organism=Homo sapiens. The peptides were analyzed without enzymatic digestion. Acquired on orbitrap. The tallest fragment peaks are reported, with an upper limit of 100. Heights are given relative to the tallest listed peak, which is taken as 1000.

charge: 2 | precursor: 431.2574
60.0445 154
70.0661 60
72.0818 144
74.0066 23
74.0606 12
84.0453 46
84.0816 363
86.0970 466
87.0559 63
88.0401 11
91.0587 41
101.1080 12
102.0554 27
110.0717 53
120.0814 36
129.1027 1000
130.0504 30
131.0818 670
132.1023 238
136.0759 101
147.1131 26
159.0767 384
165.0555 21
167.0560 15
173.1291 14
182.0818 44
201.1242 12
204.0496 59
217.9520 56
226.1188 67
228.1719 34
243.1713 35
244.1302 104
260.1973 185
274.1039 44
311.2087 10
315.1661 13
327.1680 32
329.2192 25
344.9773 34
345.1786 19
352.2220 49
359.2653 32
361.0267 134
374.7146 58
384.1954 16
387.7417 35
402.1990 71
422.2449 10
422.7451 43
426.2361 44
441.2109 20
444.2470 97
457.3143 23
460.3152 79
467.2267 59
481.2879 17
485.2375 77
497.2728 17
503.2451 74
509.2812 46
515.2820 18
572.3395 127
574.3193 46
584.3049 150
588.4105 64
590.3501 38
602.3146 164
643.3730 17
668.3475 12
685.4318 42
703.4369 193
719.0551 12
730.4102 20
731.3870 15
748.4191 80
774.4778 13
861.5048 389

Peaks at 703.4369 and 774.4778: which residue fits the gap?
The residue mass of alanine (A) is 71.0371, which matches the gap of 71.0409.

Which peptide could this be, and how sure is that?
#1 SADKTVKL | 99%

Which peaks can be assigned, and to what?
m/z 131.0818: a2
m/z 86.0970: imm(L/I)
m/z 861.5048: precursor
m/z 159.0767: b2
m/z 84.0816: imm(K-NH3)
m/z 132.1023: y1
m/z 703.4369: y6
m/z 260.1973: y2
m/z 602.3146: b6
m/z 60.0445: a1
m/z 584.3049: b6-H2O
m/z 72.0818: imm(V)
m/z 244.1302: internal DK
m/z 444.2470: internal DKTV
m/z 460.3152: y4
m/z 485.2375: b5-H2O
m/z 503.2451: b5
m/z 402.1990: b4
m/z 588.4105: y5
m/z 352.2220: y6^2+
m/z 574.3193: a6
m/z 274.1039: b3
m/z 422.7451: precursor-NH3^2+
m/z 685.4318: y6-H2O
m/z 243.1713: y2-NH3
m/z 387.7417: y7^2+
m/z 228.1719: internal VK
m/z 327.1680: internal DKT-H2O
m/z 359.2653: y3
m/z 329.2192: internal KTV
m/z 457.3143: internal KTVK
m/z 730.4102: b7
m/z 345.1786: internal DKT
m/z 173.1291: internal TV-CO
m/z 774.4778: y7
m/z 315.1661: internal ADK
m/z 101.1080: imm(K)
m/z 74.0606: imm(T)
m/z 201.1242: internal TV
m/z 88.0401: imm(D)
m/z 311.2087: internal KTV-H2O

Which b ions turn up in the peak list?
b2, b3, b4, b5, b6 and b7.

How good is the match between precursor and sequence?
The m/z calculates to 431.2556, so the error is +4.1 ppm.